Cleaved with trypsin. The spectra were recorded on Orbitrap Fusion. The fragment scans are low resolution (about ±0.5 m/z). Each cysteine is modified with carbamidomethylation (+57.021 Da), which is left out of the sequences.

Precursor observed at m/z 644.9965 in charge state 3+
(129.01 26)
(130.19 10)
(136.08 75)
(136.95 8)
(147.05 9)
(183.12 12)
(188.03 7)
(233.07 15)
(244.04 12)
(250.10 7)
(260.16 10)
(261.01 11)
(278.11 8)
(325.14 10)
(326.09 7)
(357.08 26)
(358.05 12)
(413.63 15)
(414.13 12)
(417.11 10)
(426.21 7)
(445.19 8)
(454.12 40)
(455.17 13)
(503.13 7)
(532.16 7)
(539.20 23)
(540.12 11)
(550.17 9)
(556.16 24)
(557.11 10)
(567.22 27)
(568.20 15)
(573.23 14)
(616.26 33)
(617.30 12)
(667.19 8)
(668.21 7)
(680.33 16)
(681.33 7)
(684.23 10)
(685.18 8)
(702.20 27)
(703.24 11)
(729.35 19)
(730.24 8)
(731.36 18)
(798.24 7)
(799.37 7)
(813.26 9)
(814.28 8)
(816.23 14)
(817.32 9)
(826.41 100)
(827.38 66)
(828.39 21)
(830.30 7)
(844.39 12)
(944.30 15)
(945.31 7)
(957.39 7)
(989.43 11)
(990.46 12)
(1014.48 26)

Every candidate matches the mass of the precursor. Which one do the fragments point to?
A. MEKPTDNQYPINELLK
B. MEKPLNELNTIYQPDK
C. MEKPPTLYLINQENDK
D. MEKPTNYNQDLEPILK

A; MEKPTDNQYPINELLK. A count of matched b and y ions gives 13 for A, 6 for B, 4 for C and 10 for D.

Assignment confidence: 99%
Matched peaks: 129.01 [y1-H2O]; 136.08 [Y immonium]; 147.05 [y1]; 233.07 [a2]; 260.16 [y2]; 261.01 [b2]; 413.63 [y7^2]; 616.26 [y5]; 617.30 [y5 iso1]; 684.23 [b6-H2O]; 702.20 [b6]; 703.24 [b6 iso1]; 729.35 [y6]; 730.24 [y6 iso1]; 798.24 [b7-H2O]; 816.23 [b7]; 817.32 [b7 iso1]; 826.41 [y7]; 827.38 [y7 iso1]; 944.30 [b8]; 945.31 [b8 iso1]; 989.43 [y8]